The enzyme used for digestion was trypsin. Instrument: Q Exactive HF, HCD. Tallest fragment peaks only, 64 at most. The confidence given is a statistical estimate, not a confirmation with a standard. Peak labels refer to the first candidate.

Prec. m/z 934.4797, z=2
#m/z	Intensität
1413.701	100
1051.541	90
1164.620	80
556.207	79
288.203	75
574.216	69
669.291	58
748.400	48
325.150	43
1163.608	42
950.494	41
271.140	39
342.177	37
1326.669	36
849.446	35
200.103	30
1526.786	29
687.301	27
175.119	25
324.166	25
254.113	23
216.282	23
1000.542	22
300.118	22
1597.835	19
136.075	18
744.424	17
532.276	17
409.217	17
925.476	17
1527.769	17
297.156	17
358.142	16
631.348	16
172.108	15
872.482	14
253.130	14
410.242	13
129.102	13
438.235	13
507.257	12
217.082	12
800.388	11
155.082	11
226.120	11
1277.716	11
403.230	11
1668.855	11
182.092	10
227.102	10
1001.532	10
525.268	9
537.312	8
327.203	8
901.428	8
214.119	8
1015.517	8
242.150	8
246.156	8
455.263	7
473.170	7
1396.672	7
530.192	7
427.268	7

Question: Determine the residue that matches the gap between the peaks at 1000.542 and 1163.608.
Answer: The gap amounts to 163.066; the matching residue is tyrosine (Y) at residue mass 163.063.

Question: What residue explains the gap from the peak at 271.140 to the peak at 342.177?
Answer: Taking the difference yields 71.037, in agreement with alanine (A), residue mass 71.037.

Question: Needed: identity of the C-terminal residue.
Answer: Arginine [R].

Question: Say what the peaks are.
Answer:
1413.701	y11
288.203	y2
325.150	b4-NH3
1163.608	y9
271.140	b3
342.177	b4
1326.669	y10
200.103	b2
1526.786	y12
175.119	y1
324.166	b4-H2O
254.113	b3-NH3
1000.542	y8
1597.835	y13
136.075	imm(Y)
744.424	y6
532.276	y4
925.476	precursor-H2O 2+
172.108	a2
872.482	y7
253.130	b3-H2O
438.235	b5-NH3
403.230	y3
1668.855	y14
182.092	b2-H2O
525.268	b6-NH3
327.203	internal-AAAI
214.119	internal-AAA
242.150	internal-QL
455.263	b5
1396.672	y11-NH3
427.268	a5

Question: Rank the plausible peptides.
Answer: QAAAISYYQQLVEDLR
Reliability: 99%

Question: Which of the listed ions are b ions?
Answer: b2, b3, b4 and b5.